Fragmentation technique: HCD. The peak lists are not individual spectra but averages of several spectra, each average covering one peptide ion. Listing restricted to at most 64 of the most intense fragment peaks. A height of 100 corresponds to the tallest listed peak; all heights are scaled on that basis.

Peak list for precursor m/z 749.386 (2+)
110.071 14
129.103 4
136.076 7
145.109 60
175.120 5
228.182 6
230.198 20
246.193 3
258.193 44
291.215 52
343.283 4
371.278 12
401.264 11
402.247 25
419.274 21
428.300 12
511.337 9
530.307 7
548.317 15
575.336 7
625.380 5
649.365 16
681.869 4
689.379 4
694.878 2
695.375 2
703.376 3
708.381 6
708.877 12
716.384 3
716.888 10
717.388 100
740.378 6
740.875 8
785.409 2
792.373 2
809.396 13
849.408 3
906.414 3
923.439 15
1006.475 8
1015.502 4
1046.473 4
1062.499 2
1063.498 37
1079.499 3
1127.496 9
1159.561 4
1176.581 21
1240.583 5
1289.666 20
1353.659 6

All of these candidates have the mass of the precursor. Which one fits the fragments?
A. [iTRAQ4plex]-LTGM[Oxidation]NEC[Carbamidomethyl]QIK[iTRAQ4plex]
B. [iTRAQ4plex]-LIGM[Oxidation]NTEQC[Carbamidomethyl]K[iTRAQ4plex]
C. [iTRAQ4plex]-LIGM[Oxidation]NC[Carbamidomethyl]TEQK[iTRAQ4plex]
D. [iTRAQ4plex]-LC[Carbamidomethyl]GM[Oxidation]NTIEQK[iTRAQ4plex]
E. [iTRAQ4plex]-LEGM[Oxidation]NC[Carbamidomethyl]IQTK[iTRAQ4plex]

The answer is C, [iTRAQ4plex]-LIGM[Oxidation]NC[Carbamidomethyl]TEQK[iTRAQ4plex]. Matched b and y ions by option: 3 for A, 10 for B, 15 for C, 6 for D and 3 for E.

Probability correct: 99%
Fragment ions: 291.215 = y1; 419.274 = y2; 548.317 = y3; 649.365 = y4; 809.396 = y5; 923.439 = y6; 1127.496 = y8; 1240.583 = y9; 258.193 = b1; 371.278 = b2; 428.300 = b3; 575.336 = b4; 689.379 = b5; 849.408 = b6; 1079.499 = b8; 401.264 = y2-H2O; 402.247 = y2-NH3; 530.307 = y3-H2O; 792.373 = y5-NH3; 906.414 = y6-NH3; 1006.475 = y7-CH4SO; 1063.498 = y8-CH4SO; 1176.581 = y9-CH4SO; 511.337 = b4-CH4SO; 625.380 = b5-CH4SO; 785.409 = b6-CH4SO; 1015.502 = b8-CH4SO; 230.198 = a1; 343.283 = a2; 717.388 = parent-CH4SO++; 740.378 = parent-H2O++; 740.875 = parent-NH3++; 145.109 = cleaved tag